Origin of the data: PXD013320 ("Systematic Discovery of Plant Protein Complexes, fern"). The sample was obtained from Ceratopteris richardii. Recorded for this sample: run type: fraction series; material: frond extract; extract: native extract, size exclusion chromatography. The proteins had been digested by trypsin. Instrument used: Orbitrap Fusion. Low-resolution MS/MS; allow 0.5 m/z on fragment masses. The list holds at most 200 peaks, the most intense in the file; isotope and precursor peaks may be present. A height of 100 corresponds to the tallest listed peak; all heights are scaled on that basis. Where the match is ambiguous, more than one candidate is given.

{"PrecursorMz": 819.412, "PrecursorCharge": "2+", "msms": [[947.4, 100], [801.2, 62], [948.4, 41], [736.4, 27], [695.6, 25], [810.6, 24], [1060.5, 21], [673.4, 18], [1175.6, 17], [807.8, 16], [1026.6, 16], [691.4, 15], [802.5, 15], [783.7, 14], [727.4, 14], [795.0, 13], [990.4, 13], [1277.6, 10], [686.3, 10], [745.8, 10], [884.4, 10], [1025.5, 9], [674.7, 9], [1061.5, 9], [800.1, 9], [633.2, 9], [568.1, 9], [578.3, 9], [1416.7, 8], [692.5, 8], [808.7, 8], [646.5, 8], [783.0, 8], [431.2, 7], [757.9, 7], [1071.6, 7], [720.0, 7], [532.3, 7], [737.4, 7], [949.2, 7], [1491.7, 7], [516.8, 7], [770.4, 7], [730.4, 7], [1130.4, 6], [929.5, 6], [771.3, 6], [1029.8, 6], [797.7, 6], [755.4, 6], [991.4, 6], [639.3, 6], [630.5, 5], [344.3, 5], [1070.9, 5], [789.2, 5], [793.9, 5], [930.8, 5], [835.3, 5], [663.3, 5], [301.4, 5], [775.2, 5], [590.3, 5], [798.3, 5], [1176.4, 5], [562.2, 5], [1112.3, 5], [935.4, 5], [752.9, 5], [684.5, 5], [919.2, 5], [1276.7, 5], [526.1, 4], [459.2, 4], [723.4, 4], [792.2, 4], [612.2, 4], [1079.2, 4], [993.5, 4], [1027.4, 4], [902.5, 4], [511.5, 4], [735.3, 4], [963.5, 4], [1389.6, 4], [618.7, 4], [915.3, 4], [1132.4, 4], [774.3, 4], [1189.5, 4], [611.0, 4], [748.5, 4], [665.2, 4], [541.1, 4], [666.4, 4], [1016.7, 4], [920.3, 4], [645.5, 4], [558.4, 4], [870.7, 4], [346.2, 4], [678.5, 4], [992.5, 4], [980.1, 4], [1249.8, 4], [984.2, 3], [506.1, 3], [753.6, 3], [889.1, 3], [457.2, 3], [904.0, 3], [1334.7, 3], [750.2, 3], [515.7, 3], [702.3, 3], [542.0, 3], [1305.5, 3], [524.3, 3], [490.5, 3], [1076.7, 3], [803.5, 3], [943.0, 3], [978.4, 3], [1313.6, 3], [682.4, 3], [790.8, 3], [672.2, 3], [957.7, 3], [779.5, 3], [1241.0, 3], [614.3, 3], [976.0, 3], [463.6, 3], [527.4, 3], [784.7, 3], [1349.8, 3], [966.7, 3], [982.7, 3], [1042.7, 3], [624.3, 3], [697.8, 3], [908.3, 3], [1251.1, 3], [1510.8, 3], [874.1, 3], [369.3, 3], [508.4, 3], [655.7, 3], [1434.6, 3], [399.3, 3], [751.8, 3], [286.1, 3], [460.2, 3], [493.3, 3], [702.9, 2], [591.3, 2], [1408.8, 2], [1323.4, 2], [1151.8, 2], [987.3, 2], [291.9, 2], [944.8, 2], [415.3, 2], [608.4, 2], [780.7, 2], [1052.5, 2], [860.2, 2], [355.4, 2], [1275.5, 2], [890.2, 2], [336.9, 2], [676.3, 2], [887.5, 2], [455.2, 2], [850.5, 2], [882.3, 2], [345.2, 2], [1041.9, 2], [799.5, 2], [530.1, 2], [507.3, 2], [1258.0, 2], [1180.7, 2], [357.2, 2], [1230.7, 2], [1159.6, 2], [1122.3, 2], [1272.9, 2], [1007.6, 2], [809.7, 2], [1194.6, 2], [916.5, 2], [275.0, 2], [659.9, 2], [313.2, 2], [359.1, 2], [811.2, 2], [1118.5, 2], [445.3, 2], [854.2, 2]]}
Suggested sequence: FTLTDLPNPAGGSYGK - confident
Modifications: none
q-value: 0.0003
Species: Ceratopteris richardii
Order not shown by the fragments: A10-Y14
Peak labels:
b3-H2O 344.3
b4-H2O 445.3
y5-H2O 493.3
b5 578.3
y7 639.3
b6-H2O 673.4
b6 691.4
b6 isotope 692.5
y14^2+ 695.6
y8 736.4
y8 isotope 737.4
y15^2+ 745.8
b7-H2O 770.4
parent-H2O^2+ 810.6
y9 850.5
b8-H2O 884.4
b8 902.5
y10-H2O 929.5
y10 947.4
y10 isotope 948.4
b10-H2O 1052.5
y11 1060.5
y11 isotope 1061.5
y12 1175.6
y12 isotope 1176.4
y13 1276.7
b14-H2O 1416.7
b14 1434.6
b15 1491.7